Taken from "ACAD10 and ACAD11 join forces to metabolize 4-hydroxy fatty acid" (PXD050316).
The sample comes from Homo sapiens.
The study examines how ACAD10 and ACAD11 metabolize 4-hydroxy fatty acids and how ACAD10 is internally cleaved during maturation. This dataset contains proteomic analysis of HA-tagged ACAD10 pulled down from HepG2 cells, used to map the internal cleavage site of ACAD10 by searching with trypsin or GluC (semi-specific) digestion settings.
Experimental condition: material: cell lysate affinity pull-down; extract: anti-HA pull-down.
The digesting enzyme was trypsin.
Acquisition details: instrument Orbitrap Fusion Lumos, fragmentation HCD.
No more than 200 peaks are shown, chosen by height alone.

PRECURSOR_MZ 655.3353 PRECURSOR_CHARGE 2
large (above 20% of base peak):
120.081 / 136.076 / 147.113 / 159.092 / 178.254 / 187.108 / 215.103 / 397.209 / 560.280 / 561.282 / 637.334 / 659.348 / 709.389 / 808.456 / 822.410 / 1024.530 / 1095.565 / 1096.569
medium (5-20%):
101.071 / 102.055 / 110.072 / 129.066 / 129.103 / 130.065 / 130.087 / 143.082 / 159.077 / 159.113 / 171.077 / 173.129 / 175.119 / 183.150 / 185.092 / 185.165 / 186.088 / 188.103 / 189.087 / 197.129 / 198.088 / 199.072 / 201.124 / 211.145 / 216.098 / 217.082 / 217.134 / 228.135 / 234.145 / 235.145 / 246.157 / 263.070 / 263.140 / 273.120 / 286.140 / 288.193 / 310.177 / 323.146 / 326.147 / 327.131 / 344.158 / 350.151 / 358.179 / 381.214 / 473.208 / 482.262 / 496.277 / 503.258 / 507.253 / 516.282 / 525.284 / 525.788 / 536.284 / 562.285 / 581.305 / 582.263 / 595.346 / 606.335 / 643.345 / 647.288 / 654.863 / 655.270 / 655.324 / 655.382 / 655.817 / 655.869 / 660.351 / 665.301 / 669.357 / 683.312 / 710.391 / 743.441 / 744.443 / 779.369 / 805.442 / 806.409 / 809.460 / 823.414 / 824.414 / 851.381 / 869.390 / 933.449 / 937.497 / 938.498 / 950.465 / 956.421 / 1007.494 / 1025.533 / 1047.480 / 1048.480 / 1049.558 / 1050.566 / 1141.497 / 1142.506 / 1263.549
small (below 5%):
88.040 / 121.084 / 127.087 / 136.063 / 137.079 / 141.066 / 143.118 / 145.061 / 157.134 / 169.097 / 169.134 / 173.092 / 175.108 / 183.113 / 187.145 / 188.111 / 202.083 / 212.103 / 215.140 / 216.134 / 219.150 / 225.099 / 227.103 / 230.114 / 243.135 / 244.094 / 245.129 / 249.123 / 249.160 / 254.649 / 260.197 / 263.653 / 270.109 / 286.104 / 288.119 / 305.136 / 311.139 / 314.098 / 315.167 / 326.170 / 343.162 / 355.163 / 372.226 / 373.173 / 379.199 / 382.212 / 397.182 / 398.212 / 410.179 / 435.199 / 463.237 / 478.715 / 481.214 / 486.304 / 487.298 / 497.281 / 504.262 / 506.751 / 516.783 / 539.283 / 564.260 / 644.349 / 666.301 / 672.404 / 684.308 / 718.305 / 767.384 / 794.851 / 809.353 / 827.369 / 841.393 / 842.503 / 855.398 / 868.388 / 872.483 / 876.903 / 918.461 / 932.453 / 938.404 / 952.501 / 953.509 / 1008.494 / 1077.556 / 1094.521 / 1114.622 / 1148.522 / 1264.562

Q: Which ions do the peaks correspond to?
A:
147.113: y1 +K
310.177: y2 +Y
381.214: y3 +A
482.262: y4 +T
595.346: y5 +L
709.389: y6 +N
808.456: y7 +V
937.497: y8 +E
1024.530: y9 +S
1095.565: y10 +A
215.103: b2 +DV
286.140: b3 +A
373.173: b4 +S
129.103: y1-H2O
130.087: y1-NH3
1077.556: y10-H2O
539.283: y10-H2O++
355.163: b4-H2O
88.040: a1
187.108: a2
270.109: ASE-H2O internal
288.119: ASE internal
343.162: EVN internal
102.055: imm. E
136.076: imm. Y
137.079: imm. Y 13C
188.111: a2 13C
710.391: y6 13C
809.460: y7 13C
938.498: y8 13C
1025.533: y9 13C
1096.569: y10 13C

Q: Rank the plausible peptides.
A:
- DVASEVNLTAYK: 99%